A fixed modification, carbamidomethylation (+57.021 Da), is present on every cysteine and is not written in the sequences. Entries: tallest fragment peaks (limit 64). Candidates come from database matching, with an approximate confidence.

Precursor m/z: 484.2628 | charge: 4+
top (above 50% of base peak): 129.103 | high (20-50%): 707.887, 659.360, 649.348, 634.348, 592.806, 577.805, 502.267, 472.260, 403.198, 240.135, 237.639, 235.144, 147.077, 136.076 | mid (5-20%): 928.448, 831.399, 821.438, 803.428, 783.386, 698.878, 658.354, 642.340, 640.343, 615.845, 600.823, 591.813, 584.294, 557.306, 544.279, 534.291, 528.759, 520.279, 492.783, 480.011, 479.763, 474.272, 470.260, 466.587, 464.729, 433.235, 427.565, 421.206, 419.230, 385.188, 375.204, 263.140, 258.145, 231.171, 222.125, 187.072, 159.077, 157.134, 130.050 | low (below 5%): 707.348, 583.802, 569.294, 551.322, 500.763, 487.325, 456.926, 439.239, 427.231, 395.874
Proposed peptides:
#1 EKYVPSEQRKSDQKLV	99%
Mods: none
Error: -2.5 ppm
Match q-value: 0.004
Protein: Large ribosomal subunit protein eL6 (LOC113503104, A0A7E5WJ27)
Residues: 219-234
Measured neutral mass: 1933.022 Da
Residues the ladder does not order: E1-K2, Q8-D12, Q13-K14, L15-V16
Ions assigned: 136.076 is immonium Y, 231.171 is y2, 240.135 is b2-H2O, 258.145 is b2, 403.198 is b3-H2O, 421.206 is b3, 472.260 is y12³⁺, 479.763 is precursor-H2O⁴⁺, 480.011 is precursor-NH3⁴⁺, 487.325 is y4, 502.267 is b4-H2O, 520.279 is b4, 551.322 is y9²⁺, 615.845 is y10²⁺, 659.360 is y11²⁺, 698.878 is y12-H2O²⁺, 707.887 is y12²⁺

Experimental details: The sample analysed here came from Trichoplusia ni. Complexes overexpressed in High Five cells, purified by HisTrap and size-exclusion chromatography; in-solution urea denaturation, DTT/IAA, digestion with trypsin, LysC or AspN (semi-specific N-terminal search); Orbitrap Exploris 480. Experimental condition: strain: High Five cells; material: purified recombinant human UBR4/KCMF1/CALM1 complex with copurified insect proteins; extract: HisTrap affinity and size-exclusion purification. Peptides were generated by digestion with Asp-N. Fragment spectra were generated by HCD and measured on Orbitrap Exploris 480.